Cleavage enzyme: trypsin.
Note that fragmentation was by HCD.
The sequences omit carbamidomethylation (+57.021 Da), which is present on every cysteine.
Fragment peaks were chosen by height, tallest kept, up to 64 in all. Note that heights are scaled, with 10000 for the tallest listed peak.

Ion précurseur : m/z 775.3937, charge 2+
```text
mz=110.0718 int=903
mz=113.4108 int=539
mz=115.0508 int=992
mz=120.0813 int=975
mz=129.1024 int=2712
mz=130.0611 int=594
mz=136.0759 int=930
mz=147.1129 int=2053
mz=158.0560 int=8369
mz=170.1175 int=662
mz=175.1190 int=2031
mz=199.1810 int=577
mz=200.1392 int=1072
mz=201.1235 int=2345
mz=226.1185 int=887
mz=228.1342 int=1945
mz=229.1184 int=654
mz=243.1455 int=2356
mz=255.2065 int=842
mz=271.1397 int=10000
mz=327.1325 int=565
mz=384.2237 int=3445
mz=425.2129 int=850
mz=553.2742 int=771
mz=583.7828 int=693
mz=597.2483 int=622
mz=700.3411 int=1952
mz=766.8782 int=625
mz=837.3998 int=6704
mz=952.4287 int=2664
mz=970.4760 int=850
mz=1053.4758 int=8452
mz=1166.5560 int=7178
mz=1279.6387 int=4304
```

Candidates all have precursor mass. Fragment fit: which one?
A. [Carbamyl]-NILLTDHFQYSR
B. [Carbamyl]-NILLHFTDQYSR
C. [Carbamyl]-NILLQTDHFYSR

Option A, [Carbamyl]-NILLTDHFQYSR. Totals of matched b and y ions: 13 for A, 10 for B and 9 for C.

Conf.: 90%
Ions assigned:
110.0718 imm(H)
120.0813 imm(F)
130.0611 a1
136.0759 imm(Y)
158.0560 b1
175.1190 y1
243.1455 a2
271.1397 b2
384.2237 b3
425.2129 y3
553.2742 y4
583.7828 y9^2
700.3411 y5
766.8782 p-NH3^2
837.3998 y6
952.4287 y7
1053.4758 y8
1166.5560 y9
1279.6387 y10